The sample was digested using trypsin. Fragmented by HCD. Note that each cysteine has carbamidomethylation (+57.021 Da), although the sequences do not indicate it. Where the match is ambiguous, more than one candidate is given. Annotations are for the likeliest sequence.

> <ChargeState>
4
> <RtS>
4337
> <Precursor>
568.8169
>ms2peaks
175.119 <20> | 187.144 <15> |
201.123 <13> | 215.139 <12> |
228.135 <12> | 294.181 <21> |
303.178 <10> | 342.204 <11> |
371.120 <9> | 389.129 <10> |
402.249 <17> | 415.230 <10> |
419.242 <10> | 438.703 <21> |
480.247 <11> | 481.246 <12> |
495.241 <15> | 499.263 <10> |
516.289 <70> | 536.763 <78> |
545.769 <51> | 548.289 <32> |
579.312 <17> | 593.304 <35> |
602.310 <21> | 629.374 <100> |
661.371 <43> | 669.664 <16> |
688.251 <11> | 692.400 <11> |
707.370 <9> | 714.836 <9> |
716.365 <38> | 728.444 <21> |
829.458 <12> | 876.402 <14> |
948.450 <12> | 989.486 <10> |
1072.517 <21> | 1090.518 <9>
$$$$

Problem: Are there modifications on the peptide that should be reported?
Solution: None.

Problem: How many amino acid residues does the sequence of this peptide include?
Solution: 20 residues.

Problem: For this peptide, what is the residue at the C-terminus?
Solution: R, arginine.

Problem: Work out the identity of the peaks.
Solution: 175.12 = y1 +R, 303.18 = y2 +Q, 402.25 = y3 +V, 516.29 = y4 +N, 629.37 = y5 +L, 728.44 = y6 +V, 876.40 = b8, 438.70 = b8++, 989.49 = b9 +L, 495.24 = b9++, 1090.52 = b10 +T, 545.77 = b10++, 602.31 = b11++ +L, 716.37 = b13++ +ID, 499.26 = y4-NH3, 1072.52 = b10-H2O, 536.76 = b10-H2O++, 593.30 = b11-H2O++, 707.37 = b13-H2O++, 187.14 = internal LT-CO, 201.12 = internal SL, 215.14 = internal LT, 228.14 = internal LN, 342.20 = internal LID

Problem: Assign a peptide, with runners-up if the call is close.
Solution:
- TSLHHANDLTLIDLVLNVQR (0.99)

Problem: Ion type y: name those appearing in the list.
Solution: y1, y2, y3, y4, y5 and y6.

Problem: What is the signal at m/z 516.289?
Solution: m/z 516.289 is labelled y4, which refers to the last 4 residues (NVQR), charge 1+.

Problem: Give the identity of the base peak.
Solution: The identity of the m/z 629.374 peak is y5: the last 5 residues (LNVQR), charge 1+.